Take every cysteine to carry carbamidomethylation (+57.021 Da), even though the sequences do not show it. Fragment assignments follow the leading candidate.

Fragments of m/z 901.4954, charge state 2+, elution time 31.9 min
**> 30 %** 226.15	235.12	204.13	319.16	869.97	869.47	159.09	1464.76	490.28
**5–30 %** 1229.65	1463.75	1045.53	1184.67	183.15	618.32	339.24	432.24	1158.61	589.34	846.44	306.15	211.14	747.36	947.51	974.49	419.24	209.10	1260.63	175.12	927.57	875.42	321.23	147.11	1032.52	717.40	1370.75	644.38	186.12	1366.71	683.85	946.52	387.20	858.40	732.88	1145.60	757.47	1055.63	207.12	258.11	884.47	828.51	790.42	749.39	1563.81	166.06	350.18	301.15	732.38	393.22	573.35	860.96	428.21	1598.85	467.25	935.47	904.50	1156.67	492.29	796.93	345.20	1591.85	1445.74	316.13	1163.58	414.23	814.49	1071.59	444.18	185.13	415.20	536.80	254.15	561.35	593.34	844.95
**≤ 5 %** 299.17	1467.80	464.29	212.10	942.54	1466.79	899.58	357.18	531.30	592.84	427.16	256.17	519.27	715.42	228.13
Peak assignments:
  147.11 y(1)
  159.09 W immonium
  183.15 a(2)
  185.13 internal-AL
  186.12 y(2)-H2O
  204.13 y(2)
  207.12 internal-PH-CO
  209.10 internal-HA
  211.14 b(2)
  226.15 internal-PK
  228.13 internal-VQ
  235.12 internal-PH
  256.17 internal-ALA
  258.11 internal-QE
  299.17 internal-AVQ
  301.15 y(3)-H2O
  306.15 internal-PHA
  316.13 internal-EW
  319.16 y(3)
  321.23 b(3)-H2O
  339.24 b(3)
  357.18 internal-VQE
  393.22 internal-HALA
  414.23 y(4)-H2O
  415.20 internal-WLD
  419.24 internal-PHAL
  428.21 internal-AVQE
  432.24 y(4)
  444.18 internal-QEW
  464.29 b(9) 2+
  490.28 internal-PHALA
  531.30 internal-PKPHA
  573.35 b(5)
  589.34 internal-PHALAV
  592.84 b(11) 2+
  593.34 b(11) 2+ 13C
  618.32 y(5)
  644.38 b(6)
  683.85 y(12) 2+
  732.38 y(13) 2+
  732.88 y(13) 2+ 13C
  747.36 y(6)
  757.47 b(7)
  828.51 b(8)
  844.95 y(15) 2+
  858.40 y(7)-NH3
  875.42 y(7)
  899.58 a(9)
  927.57 b(9)
  974.49 y(8)
  1045.53 y(9)
  1055.63 b(10)
  1156.67 a(11)
  1158.61 y(10)
  1184.67 b(11)
  1229.65 y(11)
  1366.71 y(12)
  1370.75 b(12)
  1445.74 y(13)-H2O
  1463.75 y(13)
  1464.76 y(13) 13C
  1466.79 b(13)-NH3
  1467.80 b(13)-NH3 13C
  1591.85 y(14)
  1598.85 b(14)
Interpretation: LPKPHALAVQEWLDGK [almost certain, 99%]
Mods: none | Chemical formula: C84H132N22O22 | Theoretical neutral mass: 1800.9887 Da | Backbone bonds with an ion: 15 of 15 | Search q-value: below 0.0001 | Protein's organism: Flavobacterium johnsoniae | Neutral mass: 1800.976 Da

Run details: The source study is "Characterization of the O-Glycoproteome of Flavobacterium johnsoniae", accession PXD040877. The specimen is from Flavobacterium johnsoniae UW101. Conditions of this sample: strain: UW101; material: soluble fraction; extract: SDS-PAGE gel bands, trypsin digest. Digestion enzyme: trypsin. Data were collected on Orbitrap Fusion Lumos.